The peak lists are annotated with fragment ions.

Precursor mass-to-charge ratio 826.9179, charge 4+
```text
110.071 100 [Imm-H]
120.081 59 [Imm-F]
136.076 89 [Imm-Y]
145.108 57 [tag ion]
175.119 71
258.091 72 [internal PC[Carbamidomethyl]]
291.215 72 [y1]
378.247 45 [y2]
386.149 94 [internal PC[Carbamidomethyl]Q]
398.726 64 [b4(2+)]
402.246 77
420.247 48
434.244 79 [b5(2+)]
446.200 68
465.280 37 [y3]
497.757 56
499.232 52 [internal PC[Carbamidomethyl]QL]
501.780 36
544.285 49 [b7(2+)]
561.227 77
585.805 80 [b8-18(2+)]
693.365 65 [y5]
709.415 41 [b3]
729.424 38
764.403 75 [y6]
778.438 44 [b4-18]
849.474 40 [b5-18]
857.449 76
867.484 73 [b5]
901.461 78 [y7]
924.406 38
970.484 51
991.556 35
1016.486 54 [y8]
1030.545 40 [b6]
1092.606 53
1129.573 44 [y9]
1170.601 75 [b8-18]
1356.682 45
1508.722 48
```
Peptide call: [iTRAQ4plex]-K[iTRAQ4plex]YESAYGTQFTPC[Carbamidomethyl]QLLLDHANNSSK[iTRAQ4plex]
Certainty: 0.99
Modified residues: an iTRAQ 4-plex tag on the N-terminus, an iTRAQ 4-plex tag on K1, carbamidomethylation on C13 and an iTRAQ 4-plex tag on K25 | Chemical formula: C137[13C]9H226N37[15N]3O45S | Calculated monoisotopic mass: 3303.6559 Da | Precursor error: -4.1 ppm | Intensity explained: 66% | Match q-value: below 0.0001 | Protein match: Trifunctional enzyme subunit alpha, mitochondrial (Hadha, Q8BMS1) | Location: 735-759 | Species: Mus musculus | Observed mass: 3303.642 Da | Order not fixed by the main ion series: K1-E3, T8-L16

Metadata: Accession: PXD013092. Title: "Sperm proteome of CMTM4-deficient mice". The sample was taken from Mus musculus. Experimental condition: material: sperm; itraq mix: Cmtm4 knockout and wild type. The proteins were cleaved with trypsin. Mass spectrometer: Q Exactive.